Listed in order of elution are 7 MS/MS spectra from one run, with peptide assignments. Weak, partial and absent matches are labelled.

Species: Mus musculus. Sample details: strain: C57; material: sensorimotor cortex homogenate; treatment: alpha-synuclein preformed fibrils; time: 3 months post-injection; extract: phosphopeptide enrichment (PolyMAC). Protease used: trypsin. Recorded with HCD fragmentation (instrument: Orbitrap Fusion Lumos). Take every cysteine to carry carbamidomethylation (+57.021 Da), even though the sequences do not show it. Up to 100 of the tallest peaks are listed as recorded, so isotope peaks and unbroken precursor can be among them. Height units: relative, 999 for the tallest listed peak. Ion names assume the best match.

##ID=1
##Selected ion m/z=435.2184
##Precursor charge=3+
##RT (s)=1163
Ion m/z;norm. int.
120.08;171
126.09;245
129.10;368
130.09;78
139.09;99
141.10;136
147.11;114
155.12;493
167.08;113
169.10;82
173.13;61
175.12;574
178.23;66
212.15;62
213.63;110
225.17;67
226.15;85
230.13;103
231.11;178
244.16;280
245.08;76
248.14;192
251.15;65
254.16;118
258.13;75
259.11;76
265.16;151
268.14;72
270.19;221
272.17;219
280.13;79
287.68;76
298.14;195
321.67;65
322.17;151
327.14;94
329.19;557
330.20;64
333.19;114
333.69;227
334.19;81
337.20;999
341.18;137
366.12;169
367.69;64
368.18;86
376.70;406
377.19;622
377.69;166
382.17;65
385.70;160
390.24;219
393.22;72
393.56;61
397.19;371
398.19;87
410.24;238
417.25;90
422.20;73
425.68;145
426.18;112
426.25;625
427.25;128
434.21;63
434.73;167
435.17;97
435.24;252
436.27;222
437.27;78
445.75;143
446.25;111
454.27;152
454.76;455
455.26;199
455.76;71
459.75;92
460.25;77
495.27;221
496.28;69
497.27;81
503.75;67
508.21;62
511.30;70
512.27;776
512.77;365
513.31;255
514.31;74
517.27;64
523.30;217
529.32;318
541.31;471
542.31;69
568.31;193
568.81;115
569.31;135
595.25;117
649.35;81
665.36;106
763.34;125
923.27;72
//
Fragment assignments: y1 +K at 147.11 | y2 +P at 244.16 | y4 +PS(ph) at 508.21 | y5 +S at 595.25 | y7 +PA at 763.34 | y7++ at 382.17 | y8++ +S at 425.68 | b2 +RL at 270.19 | b4 +PS at 454.27 | b5 +S at 541.31 | y1-H2O at 129.10 | y1-NH3 at 130.09 | y2-H2O at 226.15 | y4-H3PO4 at 410.24 | y5-H3PO4 at 497.27 | y6-H3PO4 at 568.31 | y7-H3PO4 at 665.36 | y7-H3PO4++ at 333.19 | y8-H3PO4++ at 376.70 | b3-H2O++ at 175.12 | b5-H2O at 523.30 | y8++ isotope at 426.18 | y6-H3PO4 isotope at 569.31
Peptide call: RLPSSPASPS(ph)PK
Confidence: high, 85%
Other candidates: RLPSSPAS(ph)PSPK (very low, 15%)
Formula: C53H91N16O20P; Calculated mass: 1302.6333 Da; Intensity explained: 25%; Backbone bonds with an ion: 7 of 11; Measured neutral mass: 1302.633 Da

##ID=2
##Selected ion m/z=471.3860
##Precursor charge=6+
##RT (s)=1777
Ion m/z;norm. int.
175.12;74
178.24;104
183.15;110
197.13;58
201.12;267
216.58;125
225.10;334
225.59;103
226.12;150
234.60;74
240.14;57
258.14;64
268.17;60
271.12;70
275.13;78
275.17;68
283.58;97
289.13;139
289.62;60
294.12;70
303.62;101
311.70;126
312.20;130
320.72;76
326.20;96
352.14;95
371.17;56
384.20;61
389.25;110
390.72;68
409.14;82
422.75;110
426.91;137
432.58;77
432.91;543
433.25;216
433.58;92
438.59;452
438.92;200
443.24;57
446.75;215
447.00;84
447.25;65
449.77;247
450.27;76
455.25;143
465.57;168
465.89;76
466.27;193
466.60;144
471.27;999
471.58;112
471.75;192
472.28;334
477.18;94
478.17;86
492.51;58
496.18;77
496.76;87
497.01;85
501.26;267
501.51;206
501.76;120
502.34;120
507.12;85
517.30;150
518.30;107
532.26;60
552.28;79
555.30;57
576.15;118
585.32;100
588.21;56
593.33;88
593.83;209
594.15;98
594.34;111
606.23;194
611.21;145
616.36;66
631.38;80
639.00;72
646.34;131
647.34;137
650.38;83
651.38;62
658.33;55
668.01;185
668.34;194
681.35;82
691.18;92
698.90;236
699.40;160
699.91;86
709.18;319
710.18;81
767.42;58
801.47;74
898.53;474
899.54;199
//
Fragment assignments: y3 +NKK at 389.25 | y4 +L at 502.34 | y5 +E at 631.38 | y7 +GL at 801.47 | y8 +P at 898.53 | y8++ at 449.77 | y10++ +CK at 593.83 | y11++ +I at 650.38 | y12++ +P at 698.90 | y12+++ at 466.27 | y16+++ at 639.00 | y17+++ +S at 668.01 | b2 +SH at 225.10 | b4 +S(ph)D at 507.12 | b5 +S at 594.15 | b6 +D at 709.18 | y10-NH3++ at 585.32 | b3-H3PO4 at 294.12 | b4-H3PO4 at 409.14 | b5-H3PO4 at 496.18 | b5-H2O at 576.15 | b6-H3PO4 at 611.21 | b6-H2O at 691.18 | int PGL at 268.17 | int PIC at 371.17 | int SDHH at 477.18 | y8++ isotope at 450.27 | y12+++ isotope at 466.60 | y10++ isotope at 594.34 | y17+++ isotope at 668.34 | y12++ isotope at 699.40 | y12++ 2nd isotope at 699.91 | b6 isotope at 710.18 | y8 isotope at 899.54
Peptide call: SHS(ph)DSDLSDHHEPICKPGLELNKK
Confidence: high, 95%
Formula: C115H184N35O44PS; Calculated mass: 2822.2695 Da; Intensity explained: 35%; Backbone bonds with an ion: 14 of 23; Measured neutral mass: 2822.272 Da

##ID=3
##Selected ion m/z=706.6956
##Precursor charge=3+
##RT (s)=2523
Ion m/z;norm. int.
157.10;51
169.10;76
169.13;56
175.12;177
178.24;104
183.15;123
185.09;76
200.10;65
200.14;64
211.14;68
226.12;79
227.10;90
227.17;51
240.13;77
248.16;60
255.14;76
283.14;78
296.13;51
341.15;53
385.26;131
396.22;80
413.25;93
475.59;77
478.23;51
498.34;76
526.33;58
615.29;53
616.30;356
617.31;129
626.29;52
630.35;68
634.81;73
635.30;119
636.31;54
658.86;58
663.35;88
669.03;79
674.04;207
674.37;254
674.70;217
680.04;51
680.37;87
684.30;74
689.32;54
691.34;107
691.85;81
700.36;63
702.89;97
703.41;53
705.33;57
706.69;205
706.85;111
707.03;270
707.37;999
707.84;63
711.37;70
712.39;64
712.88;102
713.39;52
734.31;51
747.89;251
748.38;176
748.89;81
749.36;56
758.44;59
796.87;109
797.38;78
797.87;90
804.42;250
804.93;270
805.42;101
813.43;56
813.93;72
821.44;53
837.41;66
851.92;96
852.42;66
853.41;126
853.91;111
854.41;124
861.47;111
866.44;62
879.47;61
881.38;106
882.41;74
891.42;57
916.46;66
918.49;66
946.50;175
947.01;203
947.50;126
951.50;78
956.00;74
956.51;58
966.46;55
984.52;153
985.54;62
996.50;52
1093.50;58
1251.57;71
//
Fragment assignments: y1 +R at 175.12 | y5 at 616.30 | y13++ at 796.87 | y14++ +I at 853.41 | b4 at 413.25 | b5 +I at 526.33 | y11-H3PO4++ at 634.81 | y12-H3PO4++ at 691.34 | y13-H3PO4++ at 747.89 | y14-H3PO4++ at 804.42 | y17-H3PO4++ at 946.50 | b2-NH3 at 169.10 | b3-NH3 at 283.14 | b4-NH3 at 396.22 | b13-H3PO4++ at 702.89 | a4 at 385.26 | a5 at 498.34 | precursor-H3PO4+++ at 674.04 | precursor+++ at 706.69 | int PEN at 341.15 | y5 isotope at 617.31 | precursor-H3PO4+++ isotope at 674.37 | precursor-H3PO4+++ 2nd isotope at 674.70 | y12-H3PO4++ isotope at 691.85 | precursor+++ isotope at 707.03 | y13-H3PO4++ isotope at 748.38 | y13-H3PO4++ 2nd isotope at 748.89 | y13++ isotope at 797.38 | y13++ 2nd isotope at 797.87 | y14-H3PO4++ isotope at 804.93 | y14++ isotope at 853.91 | y14++ 2nd isotope at 854.41 | y17-H3PO4++ isotope at 947.01
Peptide call: KGNIILIPERSNS(ph)PENTR
Confidence: moderate, 80%
Other candidates: KGNIILIPERS(ph)NSPENTR (very low, 10%)
Measured neutral mass: 2117.065 Da

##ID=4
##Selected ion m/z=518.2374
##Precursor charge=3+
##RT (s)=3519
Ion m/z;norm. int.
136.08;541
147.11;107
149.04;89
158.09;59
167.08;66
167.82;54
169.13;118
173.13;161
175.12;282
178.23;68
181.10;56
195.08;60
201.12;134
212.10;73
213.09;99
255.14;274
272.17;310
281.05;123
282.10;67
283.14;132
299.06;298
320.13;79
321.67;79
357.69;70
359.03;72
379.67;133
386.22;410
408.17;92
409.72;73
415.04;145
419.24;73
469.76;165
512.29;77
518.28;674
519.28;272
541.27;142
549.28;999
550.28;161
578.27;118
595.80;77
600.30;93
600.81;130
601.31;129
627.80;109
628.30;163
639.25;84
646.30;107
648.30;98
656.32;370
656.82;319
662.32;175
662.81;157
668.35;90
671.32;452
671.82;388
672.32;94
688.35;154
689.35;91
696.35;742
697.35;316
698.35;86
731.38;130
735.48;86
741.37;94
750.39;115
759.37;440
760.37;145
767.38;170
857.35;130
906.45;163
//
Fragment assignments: y1 +R at 175.12 | y2 +P at 272.17 | y3 +N at 386.22 | y4 +Y at 549.28 | y5 +F at 696.35 | y6 +A at 767.38 | b2 +LS at 201.12 | b5 +S(ph)RD at 639.25 | b5++ at 320.13 | b7 +FA at 857.35 | y1-NH3 at 158.09 | y2-NH3 at 255.14 | y10-H3PO4++ at 627.80 | y11-H3PO4++ at 671.32 | b5-H3PO4 at 541.27 | b6-H3PO4 at 688.35 | b7-H3PO4 at 759.37 | b8-H3PO4 at 906.45 | a2 at 173.13 | int NP at 212.10 | imm. Y at 136.08 | y4 isotope at 550.28 | y11-H3PO4++ isotope at 671.82 | y11-H3PO4++ 2nd isotope at 672.32 | b6-H3PO4 isotope at 689.35 | y5 isotope at 697.35 | y5 2nd isotope at 698.35 | b7-H3PO4 isotope at 760.37
Peptide call: LSS(ph)RDFAFYNPR
Confidence: very high, 98%
Formula: C67H98N19O22P; Calculated mass: 1551.6871 Da; Intensity explained: 56%; Backbone bonds with an ion: 8 of 11; Measured neutral mass: 1551.690 Da

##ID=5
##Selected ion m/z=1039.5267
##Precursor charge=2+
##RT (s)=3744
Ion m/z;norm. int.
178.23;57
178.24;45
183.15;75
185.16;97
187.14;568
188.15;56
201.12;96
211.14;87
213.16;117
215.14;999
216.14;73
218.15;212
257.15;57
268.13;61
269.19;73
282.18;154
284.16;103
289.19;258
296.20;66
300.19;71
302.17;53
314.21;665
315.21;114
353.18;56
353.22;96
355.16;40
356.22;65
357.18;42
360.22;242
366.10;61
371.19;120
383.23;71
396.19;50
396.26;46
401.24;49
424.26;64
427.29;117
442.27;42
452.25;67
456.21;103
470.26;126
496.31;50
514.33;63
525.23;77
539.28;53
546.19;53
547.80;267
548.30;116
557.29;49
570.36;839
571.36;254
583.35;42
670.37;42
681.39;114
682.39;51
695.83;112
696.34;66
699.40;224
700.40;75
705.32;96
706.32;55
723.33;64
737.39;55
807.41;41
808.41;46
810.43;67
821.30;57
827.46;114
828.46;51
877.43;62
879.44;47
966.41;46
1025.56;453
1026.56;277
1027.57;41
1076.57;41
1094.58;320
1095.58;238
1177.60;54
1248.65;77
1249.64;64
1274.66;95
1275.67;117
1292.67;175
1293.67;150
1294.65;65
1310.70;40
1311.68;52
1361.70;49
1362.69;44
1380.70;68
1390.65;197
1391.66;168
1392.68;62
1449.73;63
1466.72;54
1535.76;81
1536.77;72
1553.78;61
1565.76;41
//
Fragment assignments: y2 +AK at 218.15 | y3 +A at 289.19 | y4 +A at 360.22 | y6 +PL at 570.36 | y7 +E at 699.40 | y8 +Q at 827.46 | y10 +PT at 1025.56 | y13 +PTS(ph) at 1390.65 | y13++ at 695.83 | b2 +TL at 215.14 | b3 +V at 314.21 | b4 +L at 427.29 | b5 +S at 514.33 | y2-NH3 at 201.12 | y7-H2O at 681.39 | y8-NH3 at 810.43 | y11-H3PO4 at 1094.58 | y11-H3PO4++ at 547.80 | y13-H3PO4 at 1292.67 | y16-H3PO4 at 1553.78 | b3-H2O at 296.20 | b5-H2O at 496.31 | b6-H2O at 583.35 | b7-H2O at 670.37 | a2 at 187.14 | int PL-CO at 183.15 | int LV-CO at 185.16 | int PL at 211.14 | int LV at 213.16 | int PLA at 282.18 | int VLS at 300.19 | int PLAA at 353.22 | int QEP at 355.16 | int PTS(ph) at 366.10 | int PLAAA at 424.26 | int PTQE at 456.21 | a2 isotope at 188.15 | b2 isotope at 216.14 | b3 isotope at 315.21 | y11-H3PO4++ isotope at 548.30 | y6 isotope at 571.36 | y7-H2O isotope at 682.39 | y13++ isotope at 696.34 | y7 isotope at 700.40 | y10 isotope at 1026.56 | y10 2nd isotope at 1027.57 | y11-H3PO4 isotope at 1095.58 | y13-H3PO4 isotope at 1293.67 | y13 isotope at 1391.66
Peptide call: TLVLSSSPTS(ph)PTQEPLAAAK
Confidence: very high, 99%
Formula: C87H149N22O34P; Calculated mass: 2077.0344 Da; Intensity explained: 74%; Backbone bonds with an ion: 12 of 19; Measured neutral mass: 2077.039 Da

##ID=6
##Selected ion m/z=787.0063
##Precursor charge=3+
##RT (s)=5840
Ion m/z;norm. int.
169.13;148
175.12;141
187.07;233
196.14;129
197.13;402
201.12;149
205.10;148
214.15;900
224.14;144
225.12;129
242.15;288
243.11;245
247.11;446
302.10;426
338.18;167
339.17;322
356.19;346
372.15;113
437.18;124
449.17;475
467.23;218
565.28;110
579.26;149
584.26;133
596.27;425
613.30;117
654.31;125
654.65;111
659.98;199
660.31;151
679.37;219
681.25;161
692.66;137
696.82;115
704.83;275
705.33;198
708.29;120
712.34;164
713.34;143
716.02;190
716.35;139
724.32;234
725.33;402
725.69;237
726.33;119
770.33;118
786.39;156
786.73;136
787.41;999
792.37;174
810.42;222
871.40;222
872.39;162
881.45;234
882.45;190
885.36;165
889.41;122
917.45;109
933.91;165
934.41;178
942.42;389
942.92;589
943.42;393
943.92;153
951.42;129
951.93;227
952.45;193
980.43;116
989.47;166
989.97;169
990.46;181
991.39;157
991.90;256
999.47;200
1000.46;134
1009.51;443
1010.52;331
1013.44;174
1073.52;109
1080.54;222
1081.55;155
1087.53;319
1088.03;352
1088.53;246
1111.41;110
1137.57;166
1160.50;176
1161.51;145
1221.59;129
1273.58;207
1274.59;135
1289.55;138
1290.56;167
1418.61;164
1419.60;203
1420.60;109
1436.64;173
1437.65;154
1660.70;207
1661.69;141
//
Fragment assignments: y2 +MP at 247.11 | b2 +QI at 242.15 | b3 +N at 356.19 | b5 +QE at 613.30 | b7 +EF at 889.41 | b10 +KGF at 1221.59 | b2-H2O at 224.14 | b2-NH3 at 225.12 | b3-H2O at 338.18 | b3-NH3 at 339.17 | b4-NH3 at 467.23 | b5-NH3 at 596.27 | b6-H2O at 724.32 | b7-H2O at 871.40 | b7-NH3 at 872.39 | b16-H3PO4++ at 951.42 | b16-H2O++ at 991.39 | b16-NH3++ at 991.90 | a2 at 214.15 | int GED at 302.10 | int NQE at 372.15 | int FGED at 449.17 | b16-H3PO4++ isotope at 951.93
Peptide call: QINQEEFKGFS(ph)YFGEDLMP
Confidence: high, 85%
Other candidates: another sequence or form (very low, 15%)
Formula: C104H148N23O36PS; Calculated mass: 2357.9916 Da; Intensity explained: 28%; Backbone bonds with an ion: 6 of 18; Measured neutral mass: 2357.997 Da

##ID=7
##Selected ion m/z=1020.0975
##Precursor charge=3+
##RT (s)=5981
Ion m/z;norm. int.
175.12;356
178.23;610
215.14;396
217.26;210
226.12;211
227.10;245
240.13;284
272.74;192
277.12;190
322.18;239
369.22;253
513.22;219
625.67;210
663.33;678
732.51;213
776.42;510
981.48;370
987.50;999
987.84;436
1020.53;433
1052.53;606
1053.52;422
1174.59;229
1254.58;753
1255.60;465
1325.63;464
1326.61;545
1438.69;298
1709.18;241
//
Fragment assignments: y1 +R at 175.12 | y2 +F at 322.18 | y5 +GHF at 663.33 | y6 +I at 776.42 | y8 +FE at 1052.53 | y10 +SD at 1254.58 | y11 +A at 1325.63 | y12 +L at 1438.69 | int TL at 215.14 | int EF at 277.12
Peptide call: ASGDGES(ph)LDEDSEFTLASDFEIGHFFR
Confidence: very low, 30%
Other candidates: ASGDGESLDEDS(ph)EFTLASDFEIGHFFR (very low, 30%); AS(ph)GDGESLDEDSEFTLASDFEIGHFFR (very low, 20%); ASGDGESLDEDSEFT(ph)LASDFEIGHFFR (very low, 5%)
Measured neutral mass: 3057.271 Da